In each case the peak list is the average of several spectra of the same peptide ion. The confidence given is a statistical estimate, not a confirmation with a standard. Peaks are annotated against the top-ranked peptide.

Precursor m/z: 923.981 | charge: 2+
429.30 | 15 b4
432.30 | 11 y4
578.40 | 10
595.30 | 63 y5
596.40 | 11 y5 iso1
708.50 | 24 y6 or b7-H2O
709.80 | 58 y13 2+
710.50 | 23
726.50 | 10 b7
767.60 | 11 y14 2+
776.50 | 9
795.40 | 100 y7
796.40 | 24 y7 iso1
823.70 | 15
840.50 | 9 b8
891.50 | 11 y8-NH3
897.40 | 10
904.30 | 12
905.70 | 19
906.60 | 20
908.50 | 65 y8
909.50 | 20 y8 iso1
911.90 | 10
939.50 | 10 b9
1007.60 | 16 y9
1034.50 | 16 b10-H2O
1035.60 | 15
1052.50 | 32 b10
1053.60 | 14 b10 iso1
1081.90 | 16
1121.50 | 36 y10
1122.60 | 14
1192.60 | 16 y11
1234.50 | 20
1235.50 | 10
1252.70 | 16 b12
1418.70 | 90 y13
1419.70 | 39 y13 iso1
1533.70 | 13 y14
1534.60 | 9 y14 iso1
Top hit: VTLDPEANVISIYNNGK
Probability: 0.99
Mods: none | Molecular formula: C81H131N21O28 | Monoisotopic mass: 1845.9472 Da | Bonds covered: 9 of 16 | Protein's organism: Schizosaccharomyces pombe

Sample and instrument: Organism(s): Schizosaccharomyces pombe. Frag. method: CID. Expect fragment mass errors of up to 0.5 m/z.